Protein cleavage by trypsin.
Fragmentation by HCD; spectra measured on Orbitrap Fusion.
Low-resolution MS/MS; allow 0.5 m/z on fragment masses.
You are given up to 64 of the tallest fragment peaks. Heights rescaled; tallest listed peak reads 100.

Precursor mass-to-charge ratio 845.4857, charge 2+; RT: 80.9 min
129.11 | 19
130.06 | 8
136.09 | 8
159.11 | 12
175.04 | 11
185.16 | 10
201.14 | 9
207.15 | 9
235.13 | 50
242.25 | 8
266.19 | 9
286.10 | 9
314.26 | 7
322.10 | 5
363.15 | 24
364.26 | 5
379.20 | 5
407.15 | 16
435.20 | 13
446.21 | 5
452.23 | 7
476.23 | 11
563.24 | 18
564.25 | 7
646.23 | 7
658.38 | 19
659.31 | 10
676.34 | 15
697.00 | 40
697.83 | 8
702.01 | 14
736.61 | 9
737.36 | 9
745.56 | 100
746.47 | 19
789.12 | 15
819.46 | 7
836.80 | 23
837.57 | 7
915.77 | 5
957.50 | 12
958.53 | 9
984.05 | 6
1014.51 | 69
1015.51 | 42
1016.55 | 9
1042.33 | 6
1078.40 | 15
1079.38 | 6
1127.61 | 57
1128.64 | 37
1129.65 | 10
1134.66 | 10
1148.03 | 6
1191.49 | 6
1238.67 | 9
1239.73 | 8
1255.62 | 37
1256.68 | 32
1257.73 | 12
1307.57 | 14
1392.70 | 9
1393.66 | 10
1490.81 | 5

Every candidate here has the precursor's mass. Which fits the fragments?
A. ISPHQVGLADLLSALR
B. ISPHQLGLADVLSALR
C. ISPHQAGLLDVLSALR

ISPHQLGLADVLSALR, labeled B.

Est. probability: 99%
Matched peaks:
y1+: 175.04
b2+: 201.14
a4+: 407.15
b4+: 435.20
y4+: 446.21
b5+: 563.24
y6+: 658.38
b6+: 676.34
y13++: 697.00
b14++: 702.01
y14-H2O++: 736.61
y14++: 745.56
y15++: 789.12
y9+: 957.50
y9+ iso1: 958.53
y10+: 1014.51
y10+ iso1: 1015.51
y11+: 1127.61
y11+ iso1: 1128.64
y12-NH3+: 1238.67
y12-NH3+ iso1: 1239.73
y12+: 1255.62
y12+ iso1: 1256.68
y13+: 1392.70
y13+ iso1: 1393.66